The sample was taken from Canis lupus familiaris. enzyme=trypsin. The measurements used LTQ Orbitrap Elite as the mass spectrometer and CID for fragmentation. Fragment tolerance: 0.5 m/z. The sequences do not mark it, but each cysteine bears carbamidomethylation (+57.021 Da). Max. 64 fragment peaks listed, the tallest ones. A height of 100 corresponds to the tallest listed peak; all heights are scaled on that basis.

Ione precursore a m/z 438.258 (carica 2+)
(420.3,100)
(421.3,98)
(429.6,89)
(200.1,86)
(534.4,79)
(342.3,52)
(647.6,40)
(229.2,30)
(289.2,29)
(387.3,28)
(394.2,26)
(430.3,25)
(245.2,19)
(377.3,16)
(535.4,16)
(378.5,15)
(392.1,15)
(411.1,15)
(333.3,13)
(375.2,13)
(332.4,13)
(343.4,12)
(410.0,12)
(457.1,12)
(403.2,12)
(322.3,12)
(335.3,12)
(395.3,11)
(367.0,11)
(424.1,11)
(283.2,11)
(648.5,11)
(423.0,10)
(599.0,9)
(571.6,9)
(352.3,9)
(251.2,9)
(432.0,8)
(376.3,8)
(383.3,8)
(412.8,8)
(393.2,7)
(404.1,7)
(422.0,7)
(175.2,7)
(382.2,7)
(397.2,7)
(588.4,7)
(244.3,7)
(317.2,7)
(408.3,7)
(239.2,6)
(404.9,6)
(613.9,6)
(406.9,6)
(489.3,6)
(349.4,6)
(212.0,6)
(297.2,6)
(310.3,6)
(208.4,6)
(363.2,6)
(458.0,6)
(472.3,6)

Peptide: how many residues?
Its length is 7 residues.

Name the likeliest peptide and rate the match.
NNIFVLR
Posterior probability: 95%

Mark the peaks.
y(1) (175.2) | b(2) (229.2) | b(3) (342.3) | y(3) (387.3) | prec-H2O 2+ (429.6) | b(4)-NH3 (472.3) | b(4) (489.3) | y(4) (534.4) | y(4) iso1 (535.4) | b(5) (588.4) | y(5) (647.6) | y(5) iso1 (648.5)

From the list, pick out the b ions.
b2, b3, b4 and b5.

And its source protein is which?
Interferon alpha/beta receptor 1 (IFNAR1, A0A8I3SAD3), residues 244 to 250.

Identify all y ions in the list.
y1, y3, y4 and y5.